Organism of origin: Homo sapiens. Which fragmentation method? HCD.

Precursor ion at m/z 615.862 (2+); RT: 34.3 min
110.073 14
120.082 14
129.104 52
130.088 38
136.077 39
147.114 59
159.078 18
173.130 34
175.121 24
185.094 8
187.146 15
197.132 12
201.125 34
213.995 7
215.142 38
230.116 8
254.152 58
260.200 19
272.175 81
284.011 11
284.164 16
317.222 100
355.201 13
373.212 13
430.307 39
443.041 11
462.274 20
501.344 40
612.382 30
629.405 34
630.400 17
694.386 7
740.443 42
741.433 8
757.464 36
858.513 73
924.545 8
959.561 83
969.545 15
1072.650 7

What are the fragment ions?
{"147.11": "y1+", "260.20": "y2+", "317.22": "y3+", "430.31": "y4+", "501.34": "y5+", "629.41": "y6+", "757.46": "y7+", "858.51": "y8+", "959.56": "y9+", "1072.65": "y10+", "159.08": "b2+", "373.21": "b4+", "129.10": "y1-H2O+", "130.09": "y1-NH3+", "612.38": "y6-NH3+", "740.44": "y7-NH3+", "254.15": "b3-H2O+", "355.20": "b4-H2O+", "173.13": "internal-SL-CO", "187.15": "internal-LT-CO", "197.13": "internal-LT-H2O", "201.13": "internal-SL", "215.14": "internal-LT", "230.12": "internal-TQ"}

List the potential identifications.
ASLTTQQAIGLK [99%]

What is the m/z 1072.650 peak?
The peak at m/z 1072.650 comes from y10+, that is, the last 10 residues (LTTQQAIGLK), charge 1+.